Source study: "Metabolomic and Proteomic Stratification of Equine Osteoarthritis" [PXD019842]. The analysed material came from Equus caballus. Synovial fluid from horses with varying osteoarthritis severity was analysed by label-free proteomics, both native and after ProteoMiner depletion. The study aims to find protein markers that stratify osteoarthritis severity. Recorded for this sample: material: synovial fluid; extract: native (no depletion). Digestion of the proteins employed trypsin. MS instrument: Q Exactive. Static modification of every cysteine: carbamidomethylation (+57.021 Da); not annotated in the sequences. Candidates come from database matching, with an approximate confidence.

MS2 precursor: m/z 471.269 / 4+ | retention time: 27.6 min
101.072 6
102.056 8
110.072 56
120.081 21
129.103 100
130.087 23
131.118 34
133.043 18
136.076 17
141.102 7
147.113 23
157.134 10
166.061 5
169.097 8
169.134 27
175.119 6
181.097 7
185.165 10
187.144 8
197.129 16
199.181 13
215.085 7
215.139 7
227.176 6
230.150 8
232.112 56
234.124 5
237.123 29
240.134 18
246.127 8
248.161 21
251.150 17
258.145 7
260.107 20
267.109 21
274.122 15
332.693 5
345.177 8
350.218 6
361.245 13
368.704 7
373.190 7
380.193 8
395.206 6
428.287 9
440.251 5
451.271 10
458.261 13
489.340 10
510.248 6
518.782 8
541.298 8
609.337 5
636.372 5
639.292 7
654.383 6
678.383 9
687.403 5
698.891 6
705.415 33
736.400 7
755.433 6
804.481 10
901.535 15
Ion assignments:
mz,ion
147.113,y_1
248.161,y_2
361.245,y_3
489.340,y_4
705.415,y_6
804.481,y_7
901.535,y_8
451.271,y_8²⁺
698.891,y_12²⁺
755.433,y_13²⁺
274.122,b_2
373.190,b_3
129.103,y_1-H2O
130.087,y_1-NH3
230.150,y_2-H2O
687.403,y_6-H2O
246.127,a_2
345.177,int SEK
350.218,int VLH
380.193,int LHE
395.206,int HEK
458.261,int SEKI
510.248,int CVLH
541.298,int PVSEK
654.383,int PVSEKI
102.056,immonium E
110.072,immonium H
133.043,immonium C(cam)
Putative peptide: LCVLHEKTPVSEKITK - 99%
Mods: only the fixed ones
Elemental formula: C83H144N22O25S
Calculated monoisotopic mass: 1881.0394 Da
Explained intensity: 50%
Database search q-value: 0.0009
Neutral mass: 1881.047 Da